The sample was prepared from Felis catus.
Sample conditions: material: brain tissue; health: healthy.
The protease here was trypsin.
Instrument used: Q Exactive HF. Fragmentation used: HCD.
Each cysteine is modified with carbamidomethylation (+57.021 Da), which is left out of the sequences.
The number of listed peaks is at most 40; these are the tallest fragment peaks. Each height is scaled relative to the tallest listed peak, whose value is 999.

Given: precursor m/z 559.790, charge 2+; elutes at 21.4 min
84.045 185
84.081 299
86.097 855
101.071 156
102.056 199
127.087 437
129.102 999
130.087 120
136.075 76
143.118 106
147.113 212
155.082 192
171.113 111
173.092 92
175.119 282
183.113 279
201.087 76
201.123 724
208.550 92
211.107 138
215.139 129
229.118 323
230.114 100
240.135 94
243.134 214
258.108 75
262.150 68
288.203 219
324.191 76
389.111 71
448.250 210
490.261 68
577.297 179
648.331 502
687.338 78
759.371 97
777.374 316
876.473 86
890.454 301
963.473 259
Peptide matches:
#1 EVLEAESVSR [99%]
Modifications: none; Chemical formula: C46H79N13O19; Bonds covered: 7 of 9; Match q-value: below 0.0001; Protein match: Plectin (PYGM, A0ABI7VTX6); Order taken from the database: E1-V2, S7-V8
Peak identities:
- E-H2O immonium, 84.045
- L/I immonium, 86.097
- a1+, 102.056
- EA-CO internal, 173.092
- y1+, 175.119
- EA internal, 201.087
- a2+, 201.123
- b2-H2O+, 211.107
- LE-CO internal, 215.139
- b2+, 229.118
- LE internal, 243.134
- y2+, 262.150
- b3-H2O+, 324.191
- y4+, 448.250
- y5+, 577.297
- y6+, 648.331
- y7-H2O+, 759.371
- y7+, 777.374
- y8+, 890.454